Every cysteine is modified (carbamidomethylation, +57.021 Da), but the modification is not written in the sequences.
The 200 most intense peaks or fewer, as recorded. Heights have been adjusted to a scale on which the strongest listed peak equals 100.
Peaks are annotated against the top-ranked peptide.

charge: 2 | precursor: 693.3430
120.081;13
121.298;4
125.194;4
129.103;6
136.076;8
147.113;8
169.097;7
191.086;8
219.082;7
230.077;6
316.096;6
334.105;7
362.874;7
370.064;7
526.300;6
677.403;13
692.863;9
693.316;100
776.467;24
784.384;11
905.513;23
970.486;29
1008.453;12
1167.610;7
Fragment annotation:
m/z 776.467: y7
m/z 905.513: y8
m/z 677.403: y6
m/z 120.081: immonium F
m/z 147.113: y1
m/z 191.086: a2
m/z 334.105: b3
m/z 1167.610: y10
m/z 219.082: b2
m/z 316.096: b3-H2O
m/z 129.103: y1-H2O
Candidate: MSDFEVFQALAK 99%
PTMs: none
Chemical formula: C63H96N14O19S
Calculated monoisotopic mass: 1384.6697 Da
Precursor mass error: +1.3 ppm
Share of listed intensity explained: 37%
Bonds covered: 6 of 11
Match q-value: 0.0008
Neutral mass: 1384.671 Da

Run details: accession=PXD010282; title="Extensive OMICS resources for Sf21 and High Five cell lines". Species in the dataset: Spodoptera frugiperda and Trichoplusia ni. Cleaved with trypsin. Multiply charged fragments may be listed at their singly charged m/z, since the data were charge-deconvoluted.